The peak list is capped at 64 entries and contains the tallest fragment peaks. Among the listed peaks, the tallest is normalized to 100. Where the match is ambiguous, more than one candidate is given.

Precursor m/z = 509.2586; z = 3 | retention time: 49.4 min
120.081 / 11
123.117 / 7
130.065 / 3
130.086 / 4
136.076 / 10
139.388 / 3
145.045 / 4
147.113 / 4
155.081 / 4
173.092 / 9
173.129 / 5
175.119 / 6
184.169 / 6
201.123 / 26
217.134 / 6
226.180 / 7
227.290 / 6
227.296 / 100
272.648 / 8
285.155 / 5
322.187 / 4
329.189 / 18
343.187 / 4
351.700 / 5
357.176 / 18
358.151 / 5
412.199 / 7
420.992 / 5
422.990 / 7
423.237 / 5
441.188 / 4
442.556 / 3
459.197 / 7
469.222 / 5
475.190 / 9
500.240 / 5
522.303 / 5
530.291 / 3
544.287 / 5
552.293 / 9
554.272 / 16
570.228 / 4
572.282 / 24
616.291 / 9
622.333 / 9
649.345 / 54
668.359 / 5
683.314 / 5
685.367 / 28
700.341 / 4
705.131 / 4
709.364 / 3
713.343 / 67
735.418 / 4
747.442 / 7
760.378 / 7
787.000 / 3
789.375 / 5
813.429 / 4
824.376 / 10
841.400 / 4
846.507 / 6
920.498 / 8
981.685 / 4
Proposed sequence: YGHTLIQPFM[Oxidation]FR
P(correct): 0.99
Other possibilities: none found
PTMs: oxidation on M10; Elemental formula: C72H104N18O17S; Monoisotopic mass: 1524.7548 Da; Bonds covered: 9 of 11; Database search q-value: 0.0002; Organism: Homo sapiens; Neutral mass: 1524.754 Da; Residues the ladder does not order: Y1-H3
Fragment ions:
imm(F): 120.08
imm(Y): 136.08
y1: 175.12
y2: 322.19
b6 2+: 343.19
y5 2+: 357.18
b3: 358.15
b4-H2O: 441.19
b4: 459.20
y3: 469.22
a5: 544.29
y4-CH4SO: 552.29
b5-H2O: 554.27
b5: 572.28
y4: 616.29
y5-CH4SO: 649.35
b6: 685.37
y5: 713.34
b7: 813.43
y6-NH3: 824.38
y6: 841.40

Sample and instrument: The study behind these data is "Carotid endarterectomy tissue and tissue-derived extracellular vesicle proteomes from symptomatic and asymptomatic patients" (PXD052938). The sample is from Homo sapiens. The digesting enzyme was trypsin. MS2 spectra: HCD, acquired on Orbitrap Exploris 480.